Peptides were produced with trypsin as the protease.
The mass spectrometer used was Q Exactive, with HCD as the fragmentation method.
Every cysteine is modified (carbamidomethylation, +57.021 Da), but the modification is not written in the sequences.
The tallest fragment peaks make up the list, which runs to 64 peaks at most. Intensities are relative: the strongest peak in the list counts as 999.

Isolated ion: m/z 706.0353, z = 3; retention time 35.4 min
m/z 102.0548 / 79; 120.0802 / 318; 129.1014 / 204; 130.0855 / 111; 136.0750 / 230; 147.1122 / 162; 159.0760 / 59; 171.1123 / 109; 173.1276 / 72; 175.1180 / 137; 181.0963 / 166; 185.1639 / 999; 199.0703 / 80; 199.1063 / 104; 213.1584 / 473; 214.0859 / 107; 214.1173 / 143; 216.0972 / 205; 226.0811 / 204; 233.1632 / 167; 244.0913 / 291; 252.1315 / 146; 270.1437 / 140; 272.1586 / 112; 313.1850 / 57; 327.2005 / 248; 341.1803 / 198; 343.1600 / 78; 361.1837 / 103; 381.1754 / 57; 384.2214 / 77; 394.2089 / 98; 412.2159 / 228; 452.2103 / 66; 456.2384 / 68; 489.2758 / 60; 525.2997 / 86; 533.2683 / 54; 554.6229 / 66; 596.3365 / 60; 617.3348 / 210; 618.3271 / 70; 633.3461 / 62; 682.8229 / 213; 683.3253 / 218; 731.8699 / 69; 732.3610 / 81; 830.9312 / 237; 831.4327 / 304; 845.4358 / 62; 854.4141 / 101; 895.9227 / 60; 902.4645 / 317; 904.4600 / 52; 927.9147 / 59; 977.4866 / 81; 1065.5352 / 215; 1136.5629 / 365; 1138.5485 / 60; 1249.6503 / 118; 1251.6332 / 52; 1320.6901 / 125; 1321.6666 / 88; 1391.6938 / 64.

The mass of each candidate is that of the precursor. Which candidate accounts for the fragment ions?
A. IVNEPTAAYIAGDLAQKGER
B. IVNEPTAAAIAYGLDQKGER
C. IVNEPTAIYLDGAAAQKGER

Choice B, IVNEPTAAAIAYGLDQKGER. b and y ions matched in the spectrum: 10 for A, 17 for B and 9 for C.

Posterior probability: 99%
Peak assignments:
a2	185.1639
b2	213.1584
y10	1136.5629
y8	902.4645
y16^2+i	831.4327
int. NE	244.0913
b3	327.2005
y16^2	830.9312
imm Y	136.0750
int. PTAAA	412.2159
y9	1065.5352
y5	617.3348
int. NE-CO	216.0972
int. NE-H2O	226.0811
int. PTAA	341.1803
y3^2	181.0963
int. PTA-H2O	252.1315
int. VN	214.1173
int. PTA	270.1437
y1	175.1180
y12	1320.6901
y11	1249.6503
int. GL	171.1123
int. PT	199.1063
y3	361.1837
int. PTAAAI	525.2997
y6	732.3610
imm E	102.0548
int. VNE	343.1600
b4	456.2384
y7	845.4358
y4	489.2758
y9^2	533.2683